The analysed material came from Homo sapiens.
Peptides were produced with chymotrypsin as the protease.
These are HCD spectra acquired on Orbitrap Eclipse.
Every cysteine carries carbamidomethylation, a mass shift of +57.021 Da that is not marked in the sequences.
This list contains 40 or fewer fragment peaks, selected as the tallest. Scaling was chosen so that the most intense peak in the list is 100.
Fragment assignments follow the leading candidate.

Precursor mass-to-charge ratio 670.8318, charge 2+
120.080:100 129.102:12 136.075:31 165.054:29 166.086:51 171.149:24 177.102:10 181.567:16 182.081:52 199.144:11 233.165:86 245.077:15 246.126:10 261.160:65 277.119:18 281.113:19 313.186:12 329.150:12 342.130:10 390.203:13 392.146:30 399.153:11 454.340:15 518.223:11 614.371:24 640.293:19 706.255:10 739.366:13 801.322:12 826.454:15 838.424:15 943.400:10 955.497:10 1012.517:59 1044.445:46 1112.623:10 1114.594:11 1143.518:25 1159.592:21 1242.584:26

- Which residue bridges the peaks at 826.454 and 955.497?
  Delta = 129.043; match: glutamate (E) (residue mass 129.043).

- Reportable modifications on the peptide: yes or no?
  Modifications to report: none.

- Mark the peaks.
  imm(F) = 120.080 | b9 = 1012.517 | y1 = 182.081 | imm(Y) = 136.075 | b5 = 614.371 | b10 = 1159.592 | b4 = 454.340 | b7 = 826.454 | y2 = 329.150 | internal PDEG = 399.153 | b8 = 955.497 | internal PDE = 342.130

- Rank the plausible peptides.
  KLVICPDEGFY (0.99)

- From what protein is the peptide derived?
  NEDD8-conjugating enzyme Ubc12 (UBE2M, P61081), residues 61 to 71.